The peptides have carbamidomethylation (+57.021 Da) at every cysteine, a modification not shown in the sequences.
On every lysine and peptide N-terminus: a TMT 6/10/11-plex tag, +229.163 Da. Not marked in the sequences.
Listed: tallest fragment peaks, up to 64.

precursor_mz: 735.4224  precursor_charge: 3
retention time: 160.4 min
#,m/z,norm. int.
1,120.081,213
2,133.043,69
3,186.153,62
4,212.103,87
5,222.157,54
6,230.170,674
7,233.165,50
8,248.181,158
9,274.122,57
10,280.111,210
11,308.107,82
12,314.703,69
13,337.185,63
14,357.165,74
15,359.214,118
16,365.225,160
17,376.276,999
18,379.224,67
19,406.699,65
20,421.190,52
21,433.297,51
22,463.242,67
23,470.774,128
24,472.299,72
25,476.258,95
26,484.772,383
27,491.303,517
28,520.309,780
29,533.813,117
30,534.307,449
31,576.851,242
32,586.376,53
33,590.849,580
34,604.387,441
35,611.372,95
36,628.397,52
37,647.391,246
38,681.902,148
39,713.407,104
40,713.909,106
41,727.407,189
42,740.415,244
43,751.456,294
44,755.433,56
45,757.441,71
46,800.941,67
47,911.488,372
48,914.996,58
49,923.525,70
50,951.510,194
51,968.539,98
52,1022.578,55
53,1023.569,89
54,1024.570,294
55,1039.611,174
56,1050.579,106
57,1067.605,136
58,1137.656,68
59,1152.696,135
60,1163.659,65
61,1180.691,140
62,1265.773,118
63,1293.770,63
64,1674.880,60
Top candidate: ELREPNVLICFIDK, 99%
PTMs: only the fixed ones | Chemical formula: C94[13C]8H168N22[15N]2O27S | Theoretical neutral mass: 2203.2441 Da | Precursor mass error: +0.6 ppm | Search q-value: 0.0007 | From protein: HLA class II histocompatibility antigen, DR alpha chain (HLA-DRA, P01903) | Protein positions: 123-136 | Species: Homo sapiens | Observed mass: 2203.245 Da | Stretches of unproven order: P5-N6
Matched peaks: [(376.276, "y1"), (230.170, "whole tag"), (590.849, "b8²⁺"), (491.303, "y2"), (534.307, "b7²⁺"), (604.387, "y3"), (484.772, "b6²⁺"), (911.488, "y5"), (1024.570, "y6"), (751.456, "y4"), (647.391, "b9²⁺"), (740.415, "b4-NH3"), (120.081, "imm. F"), (280.111, "int(CF-CO)"), (951.510, "b6-NH3"), (727.407, "b10²⁺"), (1039.611, "a7"), (1180.691, "b8"), (1067.605, "b7"), (1152.696, "a8"), (1265.773, "a9"), (359.214, "b1"), (1050.579, "b7-NH3"), (968.539, "b6"), (611.372, "b3-NH3"), (476.258, "b6-NH3²⁺"), (212.103, "int(PN)"), (308.107, "int(CF)"), (472.299, "b2"), (757.441, "b4"), (923.525, "y13²⁺"), (133.043, "imm. C(cam)"), (314.703, "b3²⁺"), (1137.656, "y7"), (379.224, "b4²⁺"), (800.941, "b11²⁺"), (1163.659, "b8-NH3"), (1293.770, "b9"), (914.996, "b13²⁺"), (274.122, "int(IC)"), (586.376, "y3-H2O"), (421.190, "int(ICF)"), (628.397, "b3")]

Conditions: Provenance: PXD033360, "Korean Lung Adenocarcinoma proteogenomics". Sampled organism(s): Homo sapiens. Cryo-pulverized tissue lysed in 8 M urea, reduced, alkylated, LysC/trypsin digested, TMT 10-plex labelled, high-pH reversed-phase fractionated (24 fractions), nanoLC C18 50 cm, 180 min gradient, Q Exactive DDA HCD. Sample details: material: lung tissue; clinical group: never-smoker lung adenocarcinoma without EGFR or ALK alteration; extract: tryptic peptides, high-pH reversed-phase fraction, global proteome; fraction: 5. The digest was prepared with trypsin. Fragmentation was carried out by HCD, with Q Exactive as the instrument.